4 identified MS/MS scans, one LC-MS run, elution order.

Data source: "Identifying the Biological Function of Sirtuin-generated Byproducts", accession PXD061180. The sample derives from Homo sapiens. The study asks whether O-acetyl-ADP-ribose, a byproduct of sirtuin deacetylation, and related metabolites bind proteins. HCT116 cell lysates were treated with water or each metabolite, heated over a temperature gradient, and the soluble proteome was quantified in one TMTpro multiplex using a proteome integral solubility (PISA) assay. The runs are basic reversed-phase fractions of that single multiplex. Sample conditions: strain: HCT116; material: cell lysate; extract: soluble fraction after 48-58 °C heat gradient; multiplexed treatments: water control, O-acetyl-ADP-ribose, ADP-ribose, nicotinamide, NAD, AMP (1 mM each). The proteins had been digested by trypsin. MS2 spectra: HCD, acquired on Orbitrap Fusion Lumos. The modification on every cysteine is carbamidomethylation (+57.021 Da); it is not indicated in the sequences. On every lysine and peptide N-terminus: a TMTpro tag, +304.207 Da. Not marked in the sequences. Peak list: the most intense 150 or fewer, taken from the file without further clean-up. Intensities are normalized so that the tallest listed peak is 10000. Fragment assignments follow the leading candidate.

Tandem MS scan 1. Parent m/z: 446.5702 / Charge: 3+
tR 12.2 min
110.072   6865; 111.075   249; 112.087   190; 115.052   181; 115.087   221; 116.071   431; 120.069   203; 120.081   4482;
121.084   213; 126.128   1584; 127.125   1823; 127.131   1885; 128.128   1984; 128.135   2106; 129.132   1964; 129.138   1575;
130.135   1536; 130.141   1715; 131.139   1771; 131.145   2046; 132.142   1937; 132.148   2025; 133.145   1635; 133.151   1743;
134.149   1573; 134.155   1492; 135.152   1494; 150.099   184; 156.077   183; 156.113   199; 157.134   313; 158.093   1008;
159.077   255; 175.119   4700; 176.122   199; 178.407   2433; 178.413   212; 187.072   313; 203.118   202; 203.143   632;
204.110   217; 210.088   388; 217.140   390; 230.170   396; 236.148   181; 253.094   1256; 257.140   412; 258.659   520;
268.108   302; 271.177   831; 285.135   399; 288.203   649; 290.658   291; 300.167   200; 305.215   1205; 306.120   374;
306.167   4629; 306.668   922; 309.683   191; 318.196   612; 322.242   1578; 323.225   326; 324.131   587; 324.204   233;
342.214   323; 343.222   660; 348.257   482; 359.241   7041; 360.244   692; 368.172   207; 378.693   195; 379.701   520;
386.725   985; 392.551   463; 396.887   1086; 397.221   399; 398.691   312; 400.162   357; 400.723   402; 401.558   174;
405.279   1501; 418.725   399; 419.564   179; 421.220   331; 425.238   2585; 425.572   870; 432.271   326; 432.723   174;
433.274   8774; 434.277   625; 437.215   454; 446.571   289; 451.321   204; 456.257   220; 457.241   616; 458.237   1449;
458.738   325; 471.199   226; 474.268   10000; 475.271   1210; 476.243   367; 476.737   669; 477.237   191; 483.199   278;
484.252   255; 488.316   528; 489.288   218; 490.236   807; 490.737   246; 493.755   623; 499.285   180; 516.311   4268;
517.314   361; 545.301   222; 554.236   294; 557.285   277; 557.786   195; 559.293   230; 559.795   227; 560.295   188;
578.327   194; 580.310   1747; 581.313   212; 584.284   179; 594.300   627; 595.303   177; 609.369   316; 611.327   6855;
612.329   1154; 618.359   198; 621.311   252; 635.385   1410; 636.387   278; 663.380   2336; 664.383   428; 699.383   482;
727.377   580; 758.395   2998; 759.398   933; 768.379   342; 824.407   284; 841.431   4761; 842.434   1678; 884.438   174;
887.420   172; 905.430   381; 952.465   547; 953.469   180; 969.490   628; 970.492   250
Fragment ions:
ion	m/z
y1 +R	175.119
y2 +L	288.203
y3 +A	359.241
y4 +D	474.268
y5 +H	611.327
y5++	306.167
y6 +F	758.395
y6++	379.701
y7 +M(+15.99)	905.430
b1 +Q	433.274
b2 +M(+15.99)	580.310
b3 +F	727.377
b4++ +H	432.723
b5++ +D	490.236
y1-NH3	158.093
y2-NH3	271.177
y3-NH3	342.214
y4-H2O	456.257
y4-NH3	457.241
y5-NH3	594.300
y7-CH4SO	841.431
y7-H2O	887.420
b2-CH4SO	516.311
b3-CH4SO	663.380
a1	405.279
a3	699.383
p-CH4SO+++	425.238
p+++	446.571
int(DA-CO)	159.077
int(DA)	187.072
int(HD)	253.094
int(FH-CO)	257.140
int(FH)	285.135
int(HDA)	324.131
int(FHD)	400.162
int(HDAL)	437.215
int(FHDA)	471.199
imm H	110.072
imm R-NH3	112.087
imm F	120.081
cleaved tag	305.215
reporter ion	126.128
reporter ion	127.125
reporter ion	127.131
reporter ion	128.128
reporter ion	128.135
reporter ion	129.132
reporter ion	129.138
reporter ion	130.135
reporter ion	130.141
reporter ion	131.139
reporter ion	131.145
reporter ion	132.142
reporter ion	132.148
reporter ion	133.145
reporter ion	133.151
reporter ion	134.149
reporter ion	134.155
reporter ion	135.152
imm H iso1	111.075
imm F iso1	121.084
y1 iso1	176.122
y5++ iso1	306.668
y3 iso1	360.244
p-CH4SO+++ iso1	425.572
b1 iso1	434.277
y4 iso1	475.271
b5++ iso1	490.737
b2-CH4SO iso1	517.314
b2 iso1	581.313
y5-NH3 iso1	595.303
y5 iso1	612.329
b3-CH4SO iso1	664.383
y6 iso1	759.398
y7-CH4SO iso1	842.434
Proposed peptides:
1) QM(+15.99)FHDALR (99%)

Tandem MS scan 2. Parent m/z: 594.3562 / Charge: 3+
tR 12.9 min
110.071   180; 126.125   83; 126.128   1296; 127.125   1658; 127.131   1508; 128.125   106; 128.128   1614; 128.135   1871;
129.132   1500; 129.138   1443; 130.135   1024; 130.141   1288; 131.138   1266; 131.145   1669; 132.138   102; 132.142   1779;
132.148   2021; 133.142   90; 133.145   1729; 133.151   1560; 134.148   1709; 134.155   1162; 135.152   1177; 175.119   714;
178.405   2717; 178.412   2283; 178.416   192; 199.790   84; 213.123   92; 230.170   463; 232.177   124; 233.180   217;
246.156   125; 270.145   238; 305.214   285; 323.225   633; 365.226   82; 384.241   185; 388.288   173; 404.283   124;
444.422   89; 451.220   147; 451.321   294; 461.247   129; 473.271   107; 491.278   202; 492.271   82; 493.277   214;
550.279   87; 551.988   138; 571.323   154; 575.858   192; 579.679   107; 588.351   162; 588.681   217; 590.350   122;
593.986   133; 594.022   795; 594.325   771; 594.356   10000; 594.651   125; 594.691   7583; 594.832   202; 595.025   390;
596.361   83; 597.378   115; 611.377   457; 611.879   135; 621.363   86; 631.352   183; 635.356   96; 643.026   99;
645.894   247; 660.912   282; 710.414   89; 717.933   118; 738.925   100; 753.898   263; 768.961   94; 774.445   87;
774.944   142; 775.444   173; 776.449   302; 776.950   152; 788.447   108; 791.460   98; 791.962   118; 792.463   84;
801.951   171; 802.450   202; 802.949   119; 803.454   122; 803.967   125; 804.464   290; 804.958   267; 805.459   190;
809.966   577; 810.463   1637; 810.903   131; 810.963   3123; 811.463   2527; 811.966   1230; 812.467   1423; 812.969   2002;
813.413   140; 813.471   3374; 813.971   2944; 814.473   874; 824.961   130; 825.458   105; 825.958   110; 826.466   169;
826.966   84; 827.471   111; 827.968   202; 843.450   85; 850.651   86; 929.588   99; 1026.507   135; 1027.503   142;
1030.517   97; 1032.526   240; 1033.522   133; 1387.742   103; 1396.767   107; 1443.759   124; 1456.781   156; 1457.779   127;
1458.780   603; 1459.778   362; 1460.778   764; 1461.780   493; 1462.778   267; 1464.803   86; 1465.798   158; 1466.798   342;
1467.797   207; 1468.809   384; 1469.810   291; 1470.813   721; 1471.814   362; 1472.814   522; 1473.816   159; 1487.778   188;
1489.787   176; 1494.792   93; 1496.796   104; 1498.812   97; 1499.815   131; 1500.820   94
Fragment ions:
ion	m/z
y1 +R	175.119
y2 +A	246.156
y4 +NT	461.247
y6 +AV	631.352
y8++ +QK	596.361
y9++ +V	645.894
y10++ +E	710.414
b2 +GE	491.278
b3 +V	590.350
b5++ +QK	575.858
b6++ +A	611.377
b7++ +V	660.912
b8++ +N	717.933
b10++ +TA	803.967
b2-H2O	473.271
p-H2O+++	588.351
p-NH3+++	588.681
p+++	594.356
cleaved tag	305.214
reporter ion	126.125
reporter ion	126.128
reporter ion	127.125
reporter ion	127.131
reporter ion	128.125
reporter ion	128.128
reporter ion	128.135
reporter ion	129.132
reporter ion	129.138
reporter ion	130.135
reporter ion	130.141
reporter ion	131.138
reporter ion	131.145
reporter ion	132.138
reporter ion	132.142
reporter ion	132.148
reporter ion	133.142
reporter ion	133.145
reporter ion	133.151
reporter ion	134.148
reporter ion	134.155
reporter ion	135.152
p+++ iso1	594.691
p+++ iso2	595.025
b6++ iso1	611.879
Proposed peptides:
1) GEVQKAVNTAR (90%)

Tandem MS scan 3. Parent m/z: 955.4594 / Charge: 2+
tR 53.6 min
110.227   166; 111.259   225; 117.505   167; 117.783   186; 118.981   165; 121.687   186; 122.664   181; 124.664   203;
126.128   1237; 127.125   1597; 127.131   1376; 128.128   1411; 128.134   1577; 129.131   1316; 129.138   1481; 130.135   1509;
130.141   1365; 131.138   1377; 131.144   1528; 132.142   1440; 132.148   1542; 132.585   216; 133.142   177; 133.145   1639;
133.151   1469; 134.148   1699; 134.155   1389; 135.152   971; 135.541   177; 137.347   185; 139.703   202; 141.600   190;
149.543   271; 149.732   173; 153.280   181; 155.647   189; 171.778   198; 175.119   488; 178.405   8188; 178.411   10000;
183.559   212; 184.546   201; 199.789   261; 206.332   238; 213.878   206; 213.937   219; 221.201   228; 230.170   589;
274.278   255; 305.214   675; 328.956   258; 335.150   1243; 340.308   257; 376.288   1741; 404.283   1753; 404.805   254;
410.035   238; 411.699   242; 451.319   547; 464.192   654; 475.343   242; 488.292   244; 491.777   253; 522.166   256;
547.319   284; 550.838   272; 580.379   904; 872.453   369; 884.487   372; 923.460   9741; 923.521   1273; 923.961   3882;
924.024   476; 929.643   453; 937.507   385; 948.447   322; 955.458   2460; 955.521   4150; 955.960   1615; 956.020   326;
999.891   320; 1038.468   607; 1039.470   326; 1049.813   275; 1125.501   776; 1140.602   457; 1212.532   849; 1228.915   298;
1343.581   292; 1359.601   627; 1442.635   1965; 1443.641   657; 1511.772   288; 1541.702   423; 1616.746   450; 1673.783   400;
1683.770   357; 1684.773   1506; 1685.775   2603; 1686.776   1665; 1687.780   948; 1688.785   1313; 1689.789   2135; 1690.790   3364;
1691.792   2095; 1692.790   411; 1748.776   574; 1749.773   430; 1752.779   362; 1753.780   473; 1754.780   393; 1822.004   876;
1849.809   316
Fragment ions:
ion	m/z
y1 +R	175.119
y2 +C	335.150
y3 +E	464.192
y8	1038.468
y9 +S	1125.501
y10 +S	1212.532
y11 +F	1359.601
b1 +V	404.283
b5	872.453
y12-CH4SO	1442.635
b6-CH4SO	955.521
b8-CH4SO	1140.602
b11-CH4SO	1511.772
a1	376.288
p-CH4SO++	923.460
p++	955.458
cleaved tag	305.214
reporter ion	126.128
reporter ion	127.125
reporter ion	127.131
reporter ion	128.128
reporter ion	128.134
reporter ion	129.131
reporter ion	129.138
reporter ion	130.135
reporter ion	130.141
reporter ion	131.138
reporter ion	131.144
reporter ion	132.142
reporter ion	132.148
reporter ion	133.142
reporter ion	133.145
reporter ion	133.151
reporter ion	134.148
reporter ion	134.155
reporter ion	135.152
p-CH4SO++ iso1	923.961
p++ iso1	955.960
y8 iso1	1039.470
y12-CH4SO iso1	1443.641
Proposed peptides:
1) VM(+15.99)FSSFGQIEECR (90%)

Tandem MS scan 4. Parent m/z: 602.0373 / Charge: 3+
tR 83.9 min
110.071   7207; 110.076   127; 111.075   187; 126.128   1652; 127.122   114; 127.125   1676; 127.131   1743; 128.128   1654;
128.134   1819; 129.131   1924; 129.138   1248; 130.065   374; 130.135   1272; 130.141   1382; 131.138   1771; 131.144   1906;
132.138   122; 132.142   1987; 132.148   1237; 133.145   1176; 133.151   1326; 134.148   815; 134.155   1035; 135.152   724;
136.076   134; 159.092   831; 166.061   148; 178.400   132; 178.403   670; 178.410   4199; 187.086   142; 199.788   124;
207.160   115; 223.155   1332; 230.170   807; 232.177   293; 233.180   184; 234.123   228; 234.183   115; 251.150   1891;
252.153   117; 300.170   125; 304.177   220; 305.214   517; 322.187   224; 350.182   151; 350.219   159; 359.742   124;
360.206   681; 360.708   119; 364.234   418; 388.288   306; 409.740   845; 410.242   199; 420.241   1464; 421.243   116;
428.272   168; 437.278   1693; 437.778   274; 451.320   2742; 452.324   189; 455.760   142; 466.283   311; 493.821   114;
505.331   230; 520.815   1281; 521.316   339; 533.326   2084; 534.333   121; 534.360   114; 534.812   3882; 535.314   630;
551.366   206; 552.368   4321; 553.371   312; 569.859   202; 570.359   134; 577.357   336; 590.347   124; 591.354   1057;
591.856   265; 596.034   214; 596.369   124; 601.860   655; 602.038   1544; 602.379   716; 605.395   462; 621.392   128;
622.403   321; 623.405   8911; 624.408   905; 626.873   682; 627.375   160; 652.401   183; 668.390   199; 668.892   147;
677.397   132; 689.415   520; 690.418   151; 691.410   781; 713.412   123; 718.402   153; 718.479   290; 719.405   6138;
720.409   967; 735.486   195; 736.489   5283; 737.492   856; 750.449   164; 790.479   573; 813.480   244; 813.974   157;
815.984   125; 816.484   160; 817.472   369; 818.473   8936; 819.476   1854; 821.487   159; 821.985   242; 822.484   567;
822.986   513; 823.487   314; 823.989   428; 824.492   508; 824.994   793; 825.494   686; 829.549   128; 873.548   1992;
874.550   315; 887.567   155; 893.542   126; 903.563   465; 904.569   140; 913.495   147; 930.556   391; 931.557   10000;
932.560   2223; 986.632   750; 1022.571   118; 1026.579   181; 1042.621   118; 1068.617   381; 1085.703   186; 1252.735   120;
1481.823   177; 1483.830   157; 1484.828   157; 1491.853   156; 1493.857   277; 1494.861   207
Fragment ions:
ion	m/z
y1 +K	451.320
y2 +T	552.368
y3 +A	623.405
y4 +L	736.489
y5 +H	873.548
y5++	437.278
y6 +L	986.632
y6++	493.821
y7 +V	1085.703
b1 +D	420.241
b2 +L	533.326
b3 +W	719.405
b4 +V	818.473
b5 +L	931.557
b6 +H	1068.617
b6++	534.812
b7++ +L	591.354
b8 +A	1252.735
b8++	626.873
b9++ +T	677.397
y2-H2O	534.360
y3-H2O	605.395
y4-H2O	718.479
y4-H2O++	359.742
y5-H2O++	428.272
b9-H2O++	668.390
a2	505.331
a3	691.410
a4	790.479
a5	903.563
p-H2O+++	596.034
p+++	602.038
int(LH-CO)	223.155
int(LH)	251.150
int(LW)	300.170
int(HLA)	322.187
int(VLH)	350.219
int(LHL)	364.234
imm H	110.071
imm W	159.092
cleaved tag	305.214
reporter ion	126.128
reporter ion	127.122
reporter ion	127.125
reporter ion	127.131
reporter ion	128.128
reporter ion	128.134
reporter ion	129.131
reporter ion	129.138
reporter ion	130.135
reporter ion	130.141
reporter ion	131.138
reporter ion	131.144
reporter ion	132.138
reporter ion	132.142
reporter ion	132.148
reporter ion	133.145
reporter ion	133.151
reporter ion	134.148
reporter ion	134.155
reporter ion	135.152
imm H iso1	111.075
int(LH) iso1	252.153
b1 iso1	421.243
y5++ iso1	437.778
y1 iso1	452.324
b2 iso1	534.333
b6++ iso1	535.314
y2 iso1	553.371
b7++ iso1	591.856
p-H2O+++ iso1	596.369
y3 iso1	624.408
b8++ iso1	627.375
b9-H2O++ iso1	668.892
b3 iso1	720.409
y4 iso1	737.492
b4 iso1	819.476
y5 iso1	874.550
a5 iso1	904.569
b5 iso1	932.560
Proposed peptides:
1) DLWVLHLATK (99%)